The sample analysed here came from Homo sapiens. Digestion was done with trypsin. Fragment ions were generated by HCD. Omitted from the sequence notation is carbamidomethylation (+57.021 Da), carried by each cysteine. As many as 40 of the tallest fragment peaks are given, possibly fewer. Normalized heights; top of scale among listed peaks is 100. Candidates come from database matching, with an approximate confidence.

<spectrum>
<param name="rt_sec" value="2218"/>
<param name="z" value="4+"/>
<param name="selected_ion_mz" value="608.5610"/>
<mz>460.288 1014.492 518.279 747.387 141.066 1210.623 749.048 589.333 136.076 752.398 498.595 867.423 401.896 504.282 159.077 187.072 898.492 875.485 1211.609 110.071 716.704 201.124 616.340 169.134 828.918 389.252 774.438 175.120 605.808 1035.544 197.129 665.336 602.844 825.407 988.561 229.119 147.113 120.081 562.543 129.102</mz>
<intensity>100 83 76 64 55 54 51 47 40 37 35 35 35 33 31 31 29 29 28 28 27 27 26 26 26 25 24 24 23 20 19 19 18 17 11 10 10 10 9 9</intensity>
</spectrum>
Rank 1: ADPPKTHVTHHPVFDYEATLR (99%)
Modified residues: none; Precursor mass error: +2.8 ppm; Protein match: HLA class I histocompatibility antigen, alpha chain G (HLA-G, P17693); Position in protein: 206-226; Protein's organism: Homo sapiens; Observed mass: 2430.215 Da; Order taken from the database: A1-D2, P4-H7, V8-H11, P12-V13, T19-L20
Peak identities:
- y1, 175.120
- y3, 389.252
- y4, 460.288
- y5, 589.333
- y6, 752.398
- y7, 867.423
- y8, 1014.492
- y10, 1210.623
- y10++, 605.808
- y18+++, 716.704
- y19+++, 749.048
- b2, 187.072
- b7, 747.387
- y11-H2O++, 665.336
- a2, 159.077
- int PV-CO, 169.134
- int PV, 197.129
- int VT, 201.124
- imm(H), 110.071
- imm(F), 120.081
- imm(Y), 136.076